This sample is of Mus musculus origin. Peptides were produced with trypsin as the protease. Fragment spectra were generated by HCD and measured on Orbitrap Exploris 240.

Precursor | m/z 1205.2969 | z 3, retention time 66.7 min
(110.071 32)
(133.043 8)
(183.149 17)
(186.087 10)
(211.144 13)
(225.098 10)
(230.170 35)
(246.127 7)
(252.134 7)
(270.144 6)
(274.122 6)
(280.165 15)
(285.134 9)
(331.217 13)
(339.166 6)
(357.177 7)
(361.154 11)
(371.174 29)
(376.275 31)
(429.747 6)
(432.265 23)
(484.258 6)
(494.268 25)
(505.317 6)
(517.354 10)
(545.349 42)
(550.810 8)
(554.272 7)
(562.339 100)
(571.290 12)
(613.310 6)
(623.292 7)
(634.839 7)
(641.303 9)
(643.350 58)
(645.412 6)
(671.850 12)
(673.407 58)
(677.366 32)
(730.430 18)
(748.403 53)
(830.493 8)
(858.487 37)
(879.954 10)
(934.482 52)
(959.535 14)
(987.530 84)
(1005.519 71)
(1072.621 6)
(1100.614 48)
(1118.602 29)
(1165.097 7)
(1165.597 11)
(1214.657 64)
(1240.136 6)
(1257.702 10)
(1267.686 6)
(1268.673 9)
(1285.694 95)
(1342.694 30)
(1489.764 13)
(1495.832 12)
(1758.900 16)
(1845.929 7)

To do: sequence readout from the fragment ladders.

Precursor record: m/z 1205.2969 | charge 3+ | neutral mass 3612.869 Da.

The y series goes from the C-terminus, and its starting value is water plus a proton (19.018):
y1 376.275: +357.257 = K(+229.16)
y2 505.317: +129.042 = E
y3 562.339: +57.022 = G
y4 677.366: +115.027 = D
y5 748.403: +71.037 = A
y6 934.482: +186.079 = W
y7 1005.519: +71.037 = A
y8 1118.602: +113.083 = L/I
y10 1342.694: +224.092 = tentatively H + S, order unknown
y11 1489.764: +147.070 = F
y 1758.900: +269.136 = a gap, not read here
y 1845.929: +87.029 = S
What is left from the last y ion to MH+: 1767.95 = a gap, not read here

Series: b; read from: N-terminus; start: a proton (1.007):
b1 331.217: +330.210 = T with the terminal +229.16
b2 432.265: +101.048 = T
b3 545.349: +113.084 = L/I
b4 673.407: +128.058 = Q
b5 730.430: +57.023 = G
b6 858.487: +128.057 = Q
b7 987.530: +129.043 = E
b8 1100.614: +113.084 = L/I
b9 1214.657: +114.043 = N
b10 1285.694: +71.037 = A
b12 1495.832: +210.138 = tentatively L/I + P, order unknown

Between the cleavages of b 1495.832 and y 1845.929, by the precursor mass: 273.12 = tentatively C(+57.02) + L/I, or S + W, order unknown

That gives [TMT6plex]-TTLQGQELNA[210.138][273.12]S[269.136]F[224.092]LAWADGEK[TMT6plex]; these steps do not settle the rest. L is written for L/I.

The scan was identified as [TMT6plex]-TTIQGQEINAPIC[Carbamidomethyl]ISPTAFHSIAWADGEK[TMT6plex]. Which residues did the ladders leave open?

210.138 = PI (calculated 210.137)
273.12 = C[Carbamidomethyl]I (calculated 273.115)
269.136 = PTA (calculated 269.138)
224.092 = HS (calculated 224.091)
Its calculated mass is 3612.865 Da, and the precursor gives 3612.869.

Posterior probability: 99%
Labelled peaks:
* 110.07 = Imm-H
* 133.04 = Imm-C(cam)
* 183.15 = internal PI-CO
* 186.09 = internal QG
* 211.14 = internal PI
* 225.10 = internal HS
* 230.17 = whole tag
* 246.13 = internal IC[Carbamidomethyl]-CO
* 252.13 = internal PTA-H2O
* 270.14 = internal PTA
* 274.12 = internal IC[Carbamidomethyl]
* 285.13 = internal FH
* 331.22 = b1
* 339.17 = internal EIN-H2O
* 357.18 = internal EIN
* 361.15 = internal C[Carbamidomethyl]IS
* 371.17 = internal PIC[Carbamidomethyl]
* 376.28 = y1
* 432.27 = b2
* 484.26 = internal PIC[Carbamidomethyl]I
* 505.32 = y2
* 517.35 = a3
* 545.35 = b3
* 554.27 = internal PTAFH
* 562.34 = y3
* 571.29 = internal PIC[Carbamidomethyl]IS
* 641.30 = internal PTAFHS
* 645.41 = a4
* 671.85 = y10²⁺
* 673.41 = b4
* 677.37 = y4
* 730.43 = b5
* 748.40 = y5
* 830.49 = a6
* 858.49 = b6
* 879.95 = y14²⁺
* 934.48 = y6
* 959.54 = a7
* 987.53 = b7
* 1005.52 = y7
* 1072.62 = a8
* 1100.61 = b8
* 1118.60 = y8
* 1165.10 = y19²⁺
* 1165.60 = y19²⁺ M+1
* 1214.66 = b9
* 1240.14 = b21-NH3²⁺
* 1257.70 = a10
* 1267.69 = b10-H2O
* 1268.67 = b10-NH3
* 1285.69 = b10
* 1342.69 = y10
* 1489.76 = y11
* 1495.83 = b12
* 1758.90 = y14
* 1845.93 = y15